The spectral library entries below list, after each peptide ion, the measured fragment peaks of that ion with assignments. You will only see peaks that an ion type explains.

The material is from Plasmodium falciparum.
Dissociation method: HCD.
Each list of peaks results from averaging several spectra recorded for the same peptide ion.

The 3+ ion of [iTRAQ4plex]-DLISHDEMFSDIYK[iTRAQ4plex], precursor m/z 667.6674
413.21, 100 (b6++); 477.74, 100 (b7++); 454.28, 81 (y2)
291.21, 48 (y1); 567.36, 46 (y3); 555.33, 39 (b4-H2O)
769.42, 39 (y5); 543.26, 30 (b8++); 682.39, 27 (y4)
486.30, 25 (b3); 573.34, 24 (b4); 916.49, 21 (y6)
373.22, 18 (b2); 110.07, 14 (H immonium); 260.14, 13 (b1)
458.31, 13 (a3); 468.73, 10 (b7-H2O++); 253.09, 10 (int. HD)
355.70, 10 (b5++); 340.13, 9 (int. SHD); 825.42, 8 (b6)
346.70, 7 (b5-H2O++); 717.82, 7 (b11++); 692.38, 7 (b5-H2O)
225.10, 6 (int. SH); 145.11, 6 (cleaved tag); 616.79, 6 (b9++)
954.47, 6 (b7); 404.21, 5 (b6-H2O++); 245.08, 4 (int. DE)
136.08, 4 (Y immonium); 345.23, 4 (a2); 708.82, 4 (b11-H2O++)
898.48, 4 (y6-H2O); 469.17, 4 (int. SHDE); 534.25, 4 (b8-H2O++)
Posterior probability: 0.99

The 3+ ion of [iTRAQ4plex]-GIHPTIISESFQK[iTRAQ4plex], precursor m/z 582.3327
452.27, 100 (b3); 424.28, 87 (a3); 291.21, 79 (y1)
316.69, 77 (b5-H2O++); 653.37, 75 (y4); 869.45, 72 (y6)
315.22, 61 (b2); 402.25, 60 (y2-NH3); 566.34, 49 (y3)
181.10, 46 (int. PT-H2O); 632.36, 38 (b5-H2O); 782.41, 26 (y5)
982.53, 23 (y7); 110.07, 20 (H immonium); 287.22, 19 (a2)
419.27, 18 (y2); 401.26, 18 (y2-H2O); 145.11, 15 (cleaved tag)
202.13, 15 (b1); 763.46, 13 (b6); 373.23, 13 (b6-H2O++)
745.45, 11 (b6-H2O); 473.28, 10 (b8-H2O++); 199.11, 7 (int. PT)
Posterior probability: 0.99

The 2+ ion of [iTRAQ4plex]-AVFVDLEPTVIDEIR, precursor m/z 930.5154
462.28, 100 (b3); 942.53, 96 (y8); 676.38, 96 (b5)
315.22, 79 (b2); 216.15, 61 (b1); 434.29, 51 (a3)
417.25, 46 (y3); 288.20, 39 (y2); 1184.65, 37 (y10)
1299.68, 36 (y11); 561.35, 31 (b4); 175.12, 29 (y1)
145.11, 27 (cleaved tag); 188.15, 26 (a1); 1071.57, 21 (y9)
287.22, 20 (a2); 1398.75, 18 (y12); 1545.82, 18 (y13)
918.51, 18 (b7); 789.46, 14 (b6); 533.36, 12 (a4)
645.36, 8 (y5); 532.27, 8 (y4); 181.10, 8 (int. PT-H2O)
201.12, 8 (int. TV); 298.18, 7 (int. PTV); 399.23, 6 (y3-H2O)
925.51, 6 (y8-NH3); 199.11, 6 (int. PT); 1053.56, 6 (y9-H2O)
526.29, 6 (int. PTVID); 229.12, 6 (int. DL); 1644.89, 6 (y14)
280.17, 6 (int. PTV-H2O); 655.33, 6 (int. PTVIDE); 215.14, 6 (int. LE-CO)
158.09, 6 (y1-NH3); 358.16, 5 (int. DLE); 243.13, 5 (int. LE)
362.17, 5 (int. FVD); 245.08, 4 (int. DE)
Posterior probability: 0.99

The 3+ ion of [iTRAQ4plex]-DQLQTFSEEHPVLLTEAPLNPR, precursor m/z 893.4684
667.39, 100 (y6); 596.35, 97 (y5); 897.48, 90 (y8)
629.34, 85 (b4); 680.32, 67 (b10++); 501.28, 58 (b3)
1010.56, 47 (y9); 796.43, 41 (y7); 712.38, 38 (b5-H2O)
388.20, 37 (b2); 834.92, 34 (b13++); 778.38, 32 (b12++)
169.13, 31 (int. PV-CO); 877.45, 29 (b6); 197.13, 28 (int. PV)
473.28, 28 (a3); 110.07, 23 (H immonium); 859.44, 18 (b6-H2O)
719.91, 18 (y13-H2O++); 730.38, 18 (b5); 1319.77, 17 (y12)
235.12, 15 (int. HP); 175.12, 15 (y1); 1093.53, 14 (b8)
1123.65, 13 (y10); 1222.57, 13 (b9); 891.46, 12 (b14++)
260.14, 11 (b1); 601.34, 11 (a4); 946.47, 11 (b7-H2O)
272.17, 11 (y2); 671.31, 9 (b10-H2O++); 728.85, 9 (b11++)
651.38, 9 (y12-H2O++); 579.33, 9 (y5-NH3); 310.21, 8 (int. PVL)
660.39, 8 (y12++); 964.49, 8 (b7); 1025.53, 8 (y18++)
369.19, 8 (y3-NH3); 1075.52, 7 (b8-H2O); 901.48, 7 (y16++)
145.11, 7 (cleaved tag); 211.14, 7 (int. PL)
Posterior probability: 0.99